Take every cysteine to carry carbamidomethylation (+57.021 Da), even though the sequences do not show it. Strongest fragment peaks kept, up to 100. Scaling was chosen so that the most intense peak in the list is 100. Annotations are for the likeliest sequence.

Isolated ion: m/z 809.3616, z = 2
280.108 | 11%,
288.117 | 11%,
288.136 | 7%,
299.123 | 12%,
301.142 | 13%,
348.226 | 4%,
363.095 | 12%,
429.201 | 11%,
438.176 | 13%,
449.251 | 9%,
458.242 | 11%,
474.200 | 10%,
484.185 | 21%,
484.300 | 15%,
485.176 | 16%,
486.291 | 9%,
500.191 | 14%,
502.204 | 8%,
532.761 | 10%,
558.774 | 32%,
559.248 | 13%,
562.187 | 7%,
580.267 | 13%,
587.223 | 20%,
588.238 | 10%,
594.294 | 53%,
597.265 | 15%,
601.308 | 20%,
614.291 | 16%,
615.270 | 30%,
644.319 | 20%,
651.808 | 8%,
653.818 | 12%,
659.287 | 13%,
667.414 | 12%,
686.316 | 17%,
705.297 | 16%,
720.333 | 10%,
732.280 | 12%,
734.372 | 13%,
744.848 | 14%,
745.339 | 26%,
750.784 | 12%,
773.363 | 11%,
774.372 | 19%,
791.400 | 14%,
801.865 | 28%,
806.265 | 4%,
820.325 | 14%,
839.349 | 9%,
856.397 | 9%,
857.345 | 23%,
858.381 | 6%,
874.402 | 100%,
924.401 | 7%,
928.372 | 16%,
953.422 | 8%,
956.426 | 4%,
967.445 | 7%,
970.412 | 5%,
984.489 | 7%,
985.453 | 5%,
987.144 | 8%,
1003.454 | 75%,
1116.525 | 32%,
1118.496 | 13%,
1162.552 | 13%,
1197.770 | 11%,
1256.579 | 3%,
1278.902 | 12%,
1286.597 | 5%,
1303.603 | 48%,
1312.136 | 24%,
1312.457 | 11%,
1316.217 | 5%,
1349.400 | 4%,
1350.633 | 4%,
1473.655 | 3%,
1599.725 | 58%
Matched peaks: 644.319 (y5) | 773.363 (y6 +E) | 874.402 (y7 +T) | 1003.454 (y8 +E) | 1116.525 (y9 +L) | 558.774 (y9 2+) | 594.294 (y10 2+ +A) | 651.808 (y11 2+ +N(+0.98)) | 744.848 (y12 2+ +W) | 615.270 (b5) | 856.397 (y7-H2O) | 429.201 (y7-NH3 2+) | 985.453 (y8-H2O) | 484.185 (b4-H2O) | 485.176 (b4-NH3) | 597.265 (b5-H2O) | 288.136 (a2)
Match: EWN(+0.98)ALETECHSLK
Certainty: 0.98
Elemental formula: C69H104N18O25S
Source protein: Sarcolemmal membrane-associated protein (SLMAP, Q14BN4)
Protein's organism: Homo sapiens
Neutral mass: 1616.709 Da
Order taken from the database: C9-K13

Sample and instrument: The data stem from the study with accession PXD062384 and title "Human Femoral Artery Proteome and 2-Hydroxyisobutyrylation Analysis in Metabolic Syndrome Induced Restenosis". Derived from Homo sapiens. The protein sample was treated with trypsin for digestion. Instrument for these spectra: timsTOF Pro. Fragment peaks have been charge-reduced to 1+ wherever their charge could be determined.